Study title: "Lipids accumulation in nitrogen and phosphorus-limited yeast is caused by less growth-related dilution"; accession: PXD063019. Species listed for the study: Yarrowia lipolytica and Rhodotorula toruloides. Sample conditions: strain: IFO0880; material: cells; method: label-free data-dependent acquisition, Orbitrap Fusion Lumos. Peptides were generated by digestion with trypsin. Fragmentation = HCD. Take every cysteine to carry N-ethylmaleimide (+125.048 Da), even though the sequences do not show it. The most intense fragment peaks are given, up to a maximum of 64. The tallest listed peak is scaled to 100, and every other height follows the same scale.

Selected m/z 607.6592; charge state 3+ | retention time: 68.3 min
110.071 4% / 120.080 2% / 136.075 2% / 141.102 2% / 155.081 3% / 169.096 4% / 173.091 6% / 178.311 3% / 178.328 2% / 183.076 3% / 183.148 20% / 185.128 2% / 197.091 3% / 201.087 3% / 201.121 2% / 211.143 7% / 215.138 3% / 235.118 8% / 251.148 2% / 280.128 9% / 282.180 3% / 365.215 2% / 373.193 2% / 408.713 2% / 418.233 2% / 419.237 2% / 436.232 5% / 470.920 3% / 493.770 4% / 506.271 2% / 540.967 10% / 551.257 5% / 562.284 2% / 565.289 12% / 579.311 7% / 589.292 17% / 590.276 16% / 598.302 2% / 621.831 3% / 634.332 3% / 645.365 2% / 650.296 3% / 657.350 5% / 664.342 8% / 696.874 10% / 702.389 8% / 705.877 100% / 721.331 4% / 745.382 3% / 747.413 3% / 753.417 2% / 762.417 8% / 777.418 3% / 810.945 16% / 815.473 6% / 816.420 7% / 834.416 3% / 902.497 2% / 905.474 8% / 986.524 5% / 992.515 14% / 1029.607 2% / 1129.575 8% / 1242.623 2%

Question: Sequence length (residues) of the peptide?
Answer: A total of 17 residues.

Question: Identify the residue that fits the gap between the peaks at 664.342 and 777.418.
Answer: The spacing of 113.076 matches leucine or isoleucine (L/I), whose residue mass is 113.084.

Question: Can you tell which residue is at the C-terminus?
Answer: That is arginine (R).

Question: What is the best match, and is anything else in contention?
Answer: EAPLPAIHSGAIIDNFR
Probability correct: 0.99
Alternatives: -

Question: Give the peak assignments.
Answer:
m/z 110.07: imm(H)
m/z 120.08: imm(F)
m/z 141.10: internal AP-CO
m/z 169.10: internal AP
m/z 173.09: a2
m/z 183.08: b2-H2O
m/z 183.15: internal PL-CO
m/z 185.13: internal AI
m/z 201.09: b2
m/z 211.14: internal PL
m/z 251.15: internal IH
m/z 280.13: b3-H2O
m/z 282.18: internal APL
m/z 419.24: internal PAIH
m/z 436.23: y3
m/z 506.27: internal PAIHS
m/z 540.97: y15^3+
m/z 551.26: y4
m/z 565.29: y10^2+
m/z 579.31: b6
m/z 621.83: y11^2+
m/z 657.35: y12^2+
m/z 664.34: y5
m/z 696.87: y13-H2O^2+
m/z 705.88: y13^2+
m/z 753.42: y14-H2O^2+
m/z 762.42: y14^2+
m/z 777.42: y6
m/z 810.95: y15^2+
m/z 905.47: y8
m/z 992.52: y9
m/z 1129.58: y10